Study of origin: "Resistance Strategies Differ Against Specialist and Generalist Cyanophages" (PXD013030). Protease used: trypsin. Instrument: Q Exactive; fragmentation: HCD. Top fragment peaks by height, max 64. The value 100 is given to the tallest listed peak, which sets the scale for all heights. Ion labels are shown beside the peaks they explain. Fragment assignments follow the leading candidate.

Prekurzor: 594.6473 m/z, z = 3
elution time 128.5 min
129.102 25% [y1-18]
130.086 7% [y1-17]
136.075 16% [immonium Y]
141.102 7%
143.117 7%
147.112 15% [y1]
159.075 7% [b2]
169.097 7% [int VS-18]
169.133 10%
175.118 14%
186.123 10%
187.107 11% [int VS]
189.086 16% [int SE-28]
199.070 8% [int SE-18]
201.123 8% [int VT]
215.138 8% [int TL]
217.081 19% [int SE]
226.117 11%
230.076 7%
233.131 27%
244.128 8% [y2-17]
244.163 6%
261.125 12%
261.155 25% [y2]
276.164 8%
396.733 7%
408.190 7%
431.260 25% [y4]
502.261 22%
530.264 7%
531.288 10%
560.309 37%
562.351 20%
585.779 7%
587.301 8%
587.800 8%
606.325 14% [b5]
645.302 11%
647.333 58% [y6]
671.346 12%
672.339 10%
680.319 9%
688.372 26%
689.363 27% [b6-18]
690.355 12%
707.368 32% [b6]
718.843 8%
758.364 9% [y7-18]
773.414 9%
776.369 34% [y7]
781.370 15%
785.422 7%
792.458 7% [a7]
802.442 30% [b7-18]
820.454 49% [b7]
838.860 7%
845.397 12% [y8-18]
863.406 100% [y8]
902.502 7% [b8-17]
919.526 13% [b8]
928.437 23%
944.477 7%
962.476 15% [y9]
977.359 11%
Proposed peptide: ASYK[Carbamidomethyl]VTLVSESEGLNK [50%]; or [Carbamidomethyl]-ASYKVTLVSESEGLNK [15%]
Same sequence; the site is what is uncertain.